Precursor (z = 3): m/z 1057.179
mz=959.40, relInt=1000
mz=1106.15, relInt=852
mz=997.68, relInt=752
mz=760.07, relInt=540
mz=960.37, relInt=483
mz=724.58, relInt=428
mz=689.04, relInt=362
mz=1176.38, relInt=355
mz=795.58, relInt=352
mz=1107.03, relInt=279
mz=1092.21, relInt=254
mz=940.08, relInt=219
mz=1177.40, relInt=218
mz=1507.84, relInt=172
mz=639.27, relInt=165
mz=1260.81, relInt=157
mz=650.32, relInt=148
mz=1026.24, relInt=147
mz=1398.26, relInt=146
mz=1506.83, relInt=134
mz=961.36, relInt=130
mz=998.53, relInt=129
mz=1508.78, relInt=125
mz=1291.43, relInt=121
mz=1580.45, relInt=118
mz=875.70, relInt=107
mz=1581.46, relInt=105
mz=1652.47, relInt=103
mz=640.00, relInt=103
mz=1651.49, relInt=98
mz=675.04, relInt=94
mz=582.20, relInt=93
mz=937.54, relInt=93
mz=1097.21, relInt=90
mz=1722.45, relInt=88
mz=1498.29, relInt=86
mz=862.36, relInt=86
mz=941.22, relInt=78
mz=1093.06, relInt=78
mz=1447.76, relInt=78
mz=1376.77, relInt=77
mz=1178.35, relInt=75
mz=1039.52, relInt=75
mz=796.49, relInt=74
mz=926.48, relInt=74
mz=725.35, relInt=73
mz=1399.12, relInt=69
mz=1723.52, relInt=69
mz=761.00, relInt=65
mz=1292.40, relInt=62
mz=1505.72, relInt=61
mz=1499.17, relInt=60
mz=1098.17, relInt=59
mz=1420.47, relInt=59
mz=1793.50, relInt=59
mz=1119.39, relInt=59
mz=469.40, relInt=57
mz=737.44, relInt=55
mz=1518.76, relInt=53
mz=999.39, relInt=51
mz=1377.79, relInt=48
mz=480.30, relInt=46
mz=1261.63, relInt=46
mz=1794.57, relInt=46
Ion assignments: 650.32 y5, 862.36 y7, 959.40 y8, 480.30 y8++, 1119.39 y9, 1176.38 y10, 1291.43 y11, 1420.47 y12, 1580.45 y13, 1651.49 y14, 1722.45 y15, 1793.50 y16, 737.44 b1, 937.54 b3, 469.40 b3++, 582.20 b5++, 639.27 b6++, 1376.77 b7, 689.04 b7++, 1447.76 b8, 724.58 b8++, 1518.76 b9, 760.07 b9++, 795.58 b10++, 875.70 b11++, 940.08 b12++, 997.68 b13++, 1026.24 b14++, 1106.15 b15++, 1260.81 b18++, 1398.26 b20++, 1498.29 b22++, 1097.21 b15-H2O++, 960.37 y8 13C, 1177.40 y10 13C, 1292.40 y11 13C, 1377.79 b7 13C, 1581.46 y13 13C, 1652.47 y14 13C, 1723.52 y15 13C, 1794.57 y16 13C
Proposed peptide: [+304.2071]-K[+304.2071]LSPENVAAAC[+57.0215]EDGC[+57.0215]PPDC[+57.0215]DSLR
Match confidence: 99%
Formula: C118[13C]14H215N33[15N]4O46S3; Share of listed intensity explained: 78%; Bonds covered: 17 of 22; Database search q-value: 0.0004; Taxon: Homo sapiens; Neutral mass: 3168.515 Da; Order not fixed by the main ion series: L2-S3, P4-E5, P17-D18, C19-D20, S21-L22

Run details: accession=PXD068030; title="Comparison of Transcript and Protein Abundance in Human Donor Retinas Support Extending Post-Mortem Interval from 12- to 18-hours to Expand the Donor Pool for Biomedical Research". The sample was prepared from Homo sapiens. Conditions of this sample: material: retina (macular punch inferior to fovea); mixed in multiplex: post-mortem interval 12 h and 18 h, 7 donors; fraction: high pH fraction 22% acetonitrile. Digest: trypsin. Instrument: Orbitrap Eclipse, CID. Low-resolution MS/MS; allow 0.5 m/z on fragment masses.